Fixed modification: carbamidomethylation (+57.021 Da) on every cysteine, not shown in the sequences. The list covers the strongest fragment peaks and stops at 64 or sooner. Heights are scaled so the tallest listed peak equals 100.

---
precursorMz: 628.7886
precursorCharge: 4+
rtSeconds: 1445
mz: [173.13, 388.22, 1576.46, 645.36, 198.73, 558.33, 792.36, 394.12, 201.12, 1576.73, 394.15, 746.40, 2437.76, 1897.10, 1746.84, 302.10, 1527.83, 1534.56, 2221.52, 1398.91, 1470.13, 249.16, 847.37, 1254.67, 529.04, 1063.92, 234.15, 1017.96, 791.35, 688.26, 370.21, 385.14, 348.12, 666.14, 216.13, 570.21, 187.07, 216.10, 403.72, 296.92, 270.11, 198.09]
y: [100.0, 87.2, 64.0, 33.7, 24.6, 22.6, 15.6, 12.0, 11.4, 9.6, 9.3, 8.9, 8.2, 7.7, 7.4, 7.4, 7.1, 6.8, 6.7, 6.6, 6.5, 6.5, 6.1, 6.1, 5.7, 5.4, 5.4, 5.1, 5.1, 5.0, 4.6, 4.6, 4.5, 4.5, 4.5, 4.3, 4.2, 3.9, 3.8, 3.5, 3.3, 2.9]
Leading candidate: TVDGETTTTSSHSSSSSNTSGLPGSK (60%); alternatively another sequence or form (40%)
Measured neutral mass: 2511.125 Da
Assignments:
- y2, 234.15
- y4, 388.22
- y6, 558.33
- y7, 645.36
- y8, 746.40
- b2, 201.12
- y2-H2O, 216.13
- y4-H2O, 370.21
- a2, 173.13
- GE internal, 187.07
- NT-H2O internal, 198.09
- NT internal, 216.10
- DGE internal, 302.10

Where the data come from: In terms of species, the sample is from Schistosoma mansoni. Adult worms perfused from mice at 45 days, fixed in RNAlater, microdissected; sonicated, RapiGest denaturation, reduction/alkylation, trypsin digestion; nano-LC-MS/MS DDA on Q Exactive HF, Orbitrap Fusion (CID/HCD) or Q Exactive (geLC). Protein cleavage by trypsin.